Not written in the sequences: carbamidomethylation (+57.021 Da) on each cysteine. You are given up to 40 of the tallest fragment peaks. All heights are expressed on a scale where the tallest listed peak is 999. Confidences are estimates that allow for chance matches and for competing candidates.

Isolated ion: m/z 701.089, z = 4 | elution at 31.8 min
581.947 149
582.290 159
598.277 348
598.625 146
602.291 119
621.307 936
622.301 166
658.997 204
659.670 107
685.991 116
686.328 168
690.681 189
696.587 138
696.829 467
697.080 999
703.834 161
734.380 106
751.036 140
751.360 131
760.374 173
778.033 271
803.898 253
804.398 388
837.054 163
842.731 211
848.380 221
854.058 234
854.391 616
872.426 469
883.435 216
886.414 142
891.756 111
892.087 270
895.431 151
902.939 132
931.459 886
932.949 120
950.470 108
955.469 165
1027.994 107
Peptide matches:
  KINDYNFYHSIQNRPEMVFEEK | high, 90%
PTMs: none; Elemental formula: C126H185N33O38S; Backbone bonds with an ion: 9 of 21; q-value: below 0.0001; Observed mass: 2800.327 Da; Order not shown by the fragments: N3-F7, Q12-R14, P15-E20, E21-K22
Peaks accounted for:
581.947,y14^3
598.277,b9^2
598.625,b14^3
696.587,prec-H2O^4
696.829,prec-NH3^4
697.080,prec-NH3^4 13C
703.834,y11^2
760.374,y12^2
803.898,y13^2
804.398,y13^2 13C
842.731,b20^3
854.058,y20^3
854.391,y20^3 13C
872.426,y14^2
891.756,y21^3
892.087,y21^3 13C
895.431,b7

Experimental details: Species of origin: Flavobacterium sp. F52. The sample: strain: DSM2064 (UW101); material: whole cells; medium: minimal A medium with xyloglucan. The peptides result from digestion with trypsin. Spectra from Orbitrap Fusion.